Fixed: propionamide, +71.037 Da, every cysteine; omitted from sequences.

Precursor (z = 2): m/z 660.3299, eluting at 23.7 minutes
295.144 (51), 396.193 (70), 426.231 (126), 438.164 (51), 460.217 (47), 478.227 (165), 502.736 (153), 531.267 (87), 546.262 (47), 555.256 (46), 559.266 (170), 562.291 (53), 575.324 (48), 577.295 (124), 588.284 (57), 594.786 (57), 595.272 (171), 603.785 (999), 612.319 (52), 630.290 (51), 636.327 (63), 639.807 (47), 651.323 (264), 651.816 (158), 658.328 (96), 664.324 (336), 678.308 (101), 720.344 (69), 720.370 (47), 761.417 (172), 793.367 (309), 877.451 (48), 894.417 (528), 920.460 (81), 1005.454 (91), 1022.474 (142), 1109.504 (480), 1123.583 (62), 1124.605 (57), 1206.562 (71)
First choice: LPSQTESVTSN[Deamidated]R [good, 95%]
Mods: deamidation on N11
Chemical formula: C53H90N16O23
Calculated monoisotopic mass: 1318.6365 Da
Error: +6.6 ppm
Explained intensity: 73%
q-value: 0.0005
Measured neutral mass: 1318.645 Da
Residues whose order the peaks leave open: T9-R12
Fragment annotation:
295.144 51 unassigned
396.193 70 unassigned
426.231 126 b4
438.164 51 unassigned
460.217 47 y4-H2O
478.227 165 y4
502.736 153 y9-H2O++
531.267 87 unassigned
546.262 47 unassigned
555.256 46 y10++
559.266 170 unassigned
562.291 53 unassigned
575.324 48 unassigned
577.295 124 y5
588.284 57 unassigned
594.786 57 y11-H2O++
595.272 171 y11-NH3++
603.785 999 y11++
612.319 52 unassigned
630.290 51 unassigned
636.327 63 unassigned
639.807 47 unassigned
651.323 264 precursor-H2O++
651.816 158 precursor-NH3++
658.328 96 unassigned
664.324 336 y6
678.308 101 unassigned
720.344 69 unassigned
720.370 47 unassigned
761.417 172 unassigned
793.367 309 y7
877.451 48 unassigned
894.417 528 y8
920.460 81 unassigned
1005.454 91 y9-NH3
1022.474 142 y9
1109.504 480 y10
1123.583 62 unassigned
1124.605 57 unassigned
1206.562 71 y11

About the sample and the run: Source species: Homo sapiens. The sample: material: cerebral cortex; clinical group: chronic traumatic encephalopathy; extract: sarkosyl-insoluble fraction. The digesting enzyme was trypsin. The data come from timsTOF Pro.